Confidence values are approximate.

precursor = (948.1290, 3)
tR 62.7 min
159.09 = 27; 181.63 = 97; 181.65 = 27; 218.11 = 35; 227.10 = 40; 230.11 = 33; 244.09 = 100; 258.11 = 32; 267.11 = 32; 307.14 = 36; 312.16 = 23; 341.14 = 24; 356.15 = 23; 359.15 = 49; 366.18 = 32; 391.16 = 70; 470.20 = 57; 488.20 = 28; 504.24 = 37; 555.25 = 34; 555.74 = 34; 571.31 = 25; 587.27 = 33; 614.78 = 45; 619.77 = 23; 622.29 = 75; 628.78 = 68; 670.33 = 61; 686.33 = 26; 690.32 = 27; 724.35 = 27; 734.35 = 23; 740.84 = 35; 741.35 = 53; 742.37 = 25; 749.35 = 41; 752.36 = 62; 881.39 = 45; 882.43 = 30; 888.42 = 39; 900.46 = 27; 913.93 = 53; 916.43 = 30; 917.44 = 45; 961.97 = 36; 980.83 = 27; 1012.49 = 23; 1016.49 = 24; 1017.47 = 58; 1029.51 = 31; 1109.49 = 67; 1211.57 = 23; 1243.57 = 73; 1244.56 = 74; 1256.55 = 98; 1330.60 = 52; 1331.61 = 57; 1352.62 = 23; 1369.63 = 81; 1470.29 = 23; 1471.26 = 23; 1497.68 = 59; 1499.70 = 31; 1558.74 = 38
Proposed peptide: EHVSEGIENNFLQITDLVETQEVAGA (fairly high, 90%)
Calculated monoisotopic mass: 2841.3668 Da | Mass error: -0.6 ppm | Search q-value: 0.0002 | Taxon: Saccharomyces cerevisiae
What each peak is:
ion	m/z
y3	218.11
b2	267.11
b3	366.18
b7	752.36
b8	881.39
b10	1109.49
b10++	555.25
b11	1256.55
b11++	628.78
b12	1369.63
b13	1497.68
b13++	749.35
b16++	913.93
b7-H2O	734.35
b11-H2O++	619.77
b12-NH3	1352.62
b13-NH3++	740.84
b17-NH3++	961.97
internal ETQ-H2O	341.14
internal ETQ	359.15
internal ETQE	488.20
b10++ isotope	555.74

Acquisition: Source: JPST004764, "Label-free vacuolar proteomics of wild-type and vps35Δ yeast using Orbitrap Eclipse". Taxon: Saccharomyces cerevisiae. Vacuole isolation from stationary-phase cells; digestion with the Preomics iST kit; label-free DDA on an Orbitrap Eclipse with FAIMS (-45/-65 V); Proteome Discoverer search against UniProt yeast, 1% FDR. Recorded for this sample: strain: BY4741; material: isolated vacuoles; genotype: vps35 deletion; time: stationary phase. The digestion used trypsin. The instrument in this experiment was Orbitrap Eclipse; ions were fragmented by HCD.